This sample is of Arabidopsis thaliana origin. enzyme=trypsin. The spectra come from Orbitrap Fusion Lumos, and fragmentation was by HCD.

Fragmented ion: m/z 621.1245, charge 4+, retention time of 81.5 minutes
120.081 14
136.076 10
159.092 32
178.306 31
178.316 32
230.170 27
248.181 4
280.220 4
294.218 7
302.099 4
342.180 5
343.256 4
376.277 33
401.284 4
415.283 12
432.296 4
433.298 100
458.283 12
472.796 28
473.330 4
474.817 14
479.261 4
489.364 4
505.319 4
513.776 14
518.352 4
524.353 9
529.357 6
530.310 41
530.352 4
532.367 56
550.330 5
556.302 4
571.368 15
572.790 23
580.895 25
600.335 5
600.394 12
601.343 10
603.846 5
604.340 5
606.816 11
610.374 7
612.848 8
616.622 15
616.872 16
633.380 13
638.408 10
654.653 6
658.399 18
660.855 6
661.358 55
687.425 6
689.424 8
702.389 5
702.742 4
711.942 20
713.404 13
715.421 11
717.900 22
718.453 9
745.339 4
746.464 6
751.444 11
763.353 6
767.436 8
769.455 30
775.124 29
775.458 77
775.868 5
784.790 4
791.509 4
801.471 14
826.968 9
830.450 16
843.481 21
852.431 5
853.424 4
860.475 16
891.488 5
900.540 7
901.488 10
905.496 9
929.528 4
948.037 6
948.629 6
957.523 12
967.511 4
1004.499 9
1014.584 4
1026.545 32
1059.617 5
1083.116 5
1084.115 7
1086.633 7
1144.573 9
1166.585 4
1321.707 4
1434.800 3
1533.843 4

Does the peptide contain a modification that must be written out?
Reportable modification: yes; a TMT 6/10/11-plex tag on the N-terminus, a TMT 6/10/11-plex tag on K1, a TMT 6/10/11-plex tag on K12 and a TMT 6/10/11-plex tag on K13.

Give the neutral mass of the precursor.
The neutral mass is 2480.469 Da, from (m/z − 1.00728) × 4.

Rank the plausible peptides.
[+229.1629]-K[+229.1629]LEDDFDIVTNK[+229.1629]K[+229.1629]
Confidence: almost certain

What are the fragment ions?
120.08 -> immonium F; 230.17 -> intact tag; 294.22 -> b1²⁺; 376.28 -> y1; 415.28 -> b3²⁺; 472.80 -> b4²⁺; 474.82 -> y4²⁺; 524.35 -> y5²⁺; 530.31 -> b5²⁺; 580.90 -> y6²⁺; 603.85 -> b6²⁺; 616.62 -> p-H2O⁴⁺; 616.87 -> p-NH3⁴⁺; 638.41 -> y7²⁺; 661.36 -> b7²⁺; 702.74 -> b12³⁺; 711.94 -> y8²⁺; 717.90 -> b8²⁺; 767.44 -> b9²⁺; 769.46 -> y9²⁺; 826.97 -> y10²⁺; 891.49 -> y11²⁺; 948.04 -> y12²⁺; 948.63 -> y4; 1059.62 -> b5; 1321.71 -> b7; 1434.80 -> b8

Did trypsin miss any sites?
Missed after K1 and K12; count 2.

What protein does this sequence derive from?
(thale cress) hypothetical protein (AT9943_LOCUS960, A0A7G2DQ29), residues 419 to 431; the same sequence is also encoded elsewhere (other genes: 2).